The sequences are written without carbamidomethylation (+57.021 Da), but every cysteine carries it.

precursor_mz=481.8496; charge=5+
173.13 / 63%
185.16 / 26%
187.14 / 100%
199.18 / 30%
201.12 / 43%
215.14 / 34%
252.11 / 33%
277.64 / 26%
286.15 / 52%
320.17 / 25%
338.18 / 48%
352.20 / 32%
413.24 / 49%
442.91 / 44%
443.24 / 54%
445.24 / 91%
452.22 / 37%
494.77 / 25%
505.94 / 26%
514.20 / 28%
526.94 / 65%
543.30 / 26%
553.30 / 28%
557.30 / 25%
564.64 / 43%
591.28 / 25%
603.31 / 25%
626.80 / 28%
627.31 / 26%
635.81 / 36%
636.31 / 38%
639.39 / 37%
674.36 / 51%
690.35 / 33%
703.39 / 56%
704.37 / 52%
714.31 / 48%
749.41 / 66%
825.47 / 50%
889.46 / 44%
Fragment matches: 703.39 [y6], 352.20 [y6^2], 889.46 [y7], 445.24 [y7^2], 494.77 [y8^2], 526.94 [y13^3], 564.64 [y14^3], 201.12 [b2], 338.18 [b3], 452.22 [b4], 714.31 [b6], 635.81 [b11^2], 639.39 [y6-64], 825.47 [y7-64], 413.24 [y7-64^2], 320.17 [b3-18], 626.80 [b11-18^2], 173.13 [a2], 252.11 [int. HN], 286.15 [int. RE], 514.20 [int. HNFD], 636.31 [b11^2+i]
Best hit: SLHNFDIGRETFVWGRPM[+15.9949]VK (0.90)
Modified residues: oxidation on M18
Mass error: +0.2 ppm
Backbone bonds with an ion: 9 of 19
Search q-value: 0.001
Order not shown by the fragments: S1-L2, F5-D6, G8-T11, G15-K20

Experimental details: Sample details: organism: Homo sapiens; material: dental calculus (archaeological). Protease for the digest: trypsin. Acquisition details: instrument Q Exactive Plus, fragmentation HCD.